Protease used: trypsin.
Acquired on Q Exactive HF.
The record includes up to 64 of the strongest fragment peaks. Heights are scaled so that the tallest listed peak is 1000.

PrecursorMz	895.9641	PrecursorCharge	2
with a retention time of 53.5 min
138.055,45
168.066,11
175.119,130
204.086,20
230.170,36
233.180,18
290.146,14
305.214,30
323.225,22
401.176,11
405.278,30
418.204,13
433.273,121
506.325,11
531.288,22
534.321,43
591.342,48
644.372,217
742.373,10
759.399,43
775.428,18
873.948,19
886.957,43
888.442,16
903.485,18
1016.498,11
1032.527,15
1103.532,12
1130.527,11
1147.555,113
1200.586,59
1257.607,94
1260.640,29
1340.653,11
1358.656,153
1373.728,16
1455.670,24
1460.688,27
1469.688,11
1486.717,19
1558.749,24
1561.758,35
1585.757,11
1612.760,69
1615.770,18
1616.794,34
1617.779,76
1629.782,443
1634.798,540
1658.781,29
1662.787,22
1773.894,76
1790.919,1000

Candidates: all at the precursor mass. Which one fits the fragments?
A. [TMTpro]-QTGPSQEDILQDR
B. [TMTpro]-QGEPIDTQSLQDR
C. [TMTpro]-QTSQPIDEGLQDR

(A)
In terms of matched b and y ions, the counts are 22 for A, 9 for B and 11 for C.

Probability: 99%
Matched peaks:
1790.919  precursor
644.372  y(5)
1358.656  y(12)
175.119  y(1)
433.273  b(1)
1147.555  b(8)
1257.607  y(11)
1200.586  y(10)
591.342  b(3)
886.957  precursor-H2O^2+
759.399  y(6)
534.321  b(2)
1616.794  b(12)
405.278  a(1)
305.214  whole tag
1260.640  b(9)
531.288  y(4)
775.428  b(5)
903.485  b(6)
1373.728  b(10)
888.442  y(7)
1032.527  b(7)
290.146  y(2)
418.204  y(3)
1103.532  y(9)
1340.653  y(12)-H2O
1016.498  y(8)
1130.527  b(8)-NH3
506.325  a(2)
401.176  y(3)-NH3
742.373  y(6)-NH3